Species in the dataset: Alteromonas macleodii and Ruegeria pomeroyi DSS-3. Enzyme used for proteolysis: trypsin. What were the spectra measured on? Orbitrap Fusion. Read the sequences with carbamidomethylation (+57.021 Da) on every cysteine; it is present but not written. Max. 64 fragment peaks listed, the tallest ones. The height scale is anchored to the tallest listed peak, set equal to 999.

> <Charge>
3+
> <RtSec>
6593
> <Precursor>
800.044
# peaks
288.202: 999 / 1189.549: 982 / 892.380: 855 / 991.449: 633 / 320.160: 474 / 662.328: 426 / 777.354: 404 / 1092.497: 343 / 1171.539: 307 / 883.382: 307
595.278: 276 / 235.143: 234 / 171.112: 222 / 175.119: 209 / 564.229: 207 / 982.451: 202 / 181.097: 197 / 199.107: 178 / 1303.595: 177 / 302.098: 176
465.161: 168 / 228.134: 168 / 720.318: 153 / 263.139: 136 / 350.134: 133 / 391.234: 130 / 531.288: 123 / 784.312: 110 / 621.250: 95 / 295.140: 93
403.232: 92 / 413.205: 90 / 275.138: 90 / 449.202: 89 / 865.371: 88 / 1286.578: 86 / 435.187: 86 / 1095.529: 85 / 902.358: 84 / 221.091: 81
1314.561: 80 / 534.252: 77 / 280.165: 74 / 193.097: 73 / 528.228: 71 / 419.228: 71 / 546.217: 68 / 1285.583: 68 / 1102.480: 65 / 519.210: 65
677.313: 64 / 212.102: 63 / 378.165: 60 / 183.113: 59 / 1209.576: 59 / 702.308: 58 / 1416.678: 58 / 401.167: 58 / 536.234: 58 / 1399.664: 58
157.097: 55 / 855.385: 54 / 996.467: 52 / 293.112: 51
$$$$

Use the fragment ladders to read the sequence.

Converting the precursor at m/z 800.044 (3+) to neutral mass gives 2397.110 Da.

We read the y series from the C-terminus, starting from water plus a proton (19.018):
y1 175.119: +156.101 = R
y2 288.202: +113.083 = L/I
y3 403.232: +115.030 = D
y4 531.288: +128.056 = Q
y5 662.328: +131.040 = M
y6 777.354: +115.026 = D
y7 892.380: +115.026 = D
y8 991.449: +99.069 = V
y9 1092.497: +101.048 = T
y10 1189.549: +97.052 = P
y11 1303.595: +114.046 = N
y12 1416.678: +113.083 = L/I
Beyond the last y ion, up to the whole peptide (MH+): 981.44 = an unassigned stretch

b series, read from the N-terminus, beginning at a proton (1.007):
b? 157.097: +156.090 = possibly R, or G + V (order not shown)
b? 320.160: +163.063 = Y
b? 419.228: +99.068 = V
b? 534.252: +115.024 = D
b? 720.318: +186.066 = possibly W, or A + D, or E + G (order not shown)
b? 883.382: +163.064 = Y
b? 982.451: +99.069 = V
b? 1095.529: +113.078 = L/I
b? 1209.576: +114.047 = N

Partial sequence: [gap 156.090]YVD[gap 186.066]YVLNPTVDDMQDLR. Mass does not tell L from I, so L stands for either.

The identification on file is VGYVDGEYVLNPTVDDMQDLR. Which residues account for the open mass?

VG accounts for the 156.090 gap (calc. 156.090).
GE accounts for the 186.066 gap (calc. 186.064).
The peptide's calculated mass is 2397.116 Da.

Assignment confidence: 99%
Assigned peaks:
mz,ion
157.097,b2
171.112,PT-CO internal
175.119,y1
181.097,PT-H2O internal
193.097,GY-CO internal
199.107,PT internal
212.102,NP internal
221.091,GY internal
228.134,LN internal
235.143,YV-CO internal
263.139,YV internal
288.202,y2
293.112,EY internal
302.098,DGE internal
320.160,b3
350.134,GEY internal
378.165,YVD internal
391.234,a4
401.167,VDGE internal
403.232,y3
413.205,PTVD internal
419.228,b4
435.187,GYVD internal
449.202,GEYV internal
465.161,DGEY internal
528.228,PTVDD internal
531.288,y4
534.252,b5
595.278,y10 2+
662.328,y5
702.308,b7-H2O
720.318,b7
777.354,y6
855.385,a8
865.371,b8-H2O
883.382,b8
892.380,y7
982.451,b9
991.449,y8
1092.497,y9
1095.529,b10
1171.539,y10-H2O
1189.549,y10
1209.576,b11
1285.583,y11-H2O
1286.578,y11-H2O M+1
1303.595,y11
1416.678,y12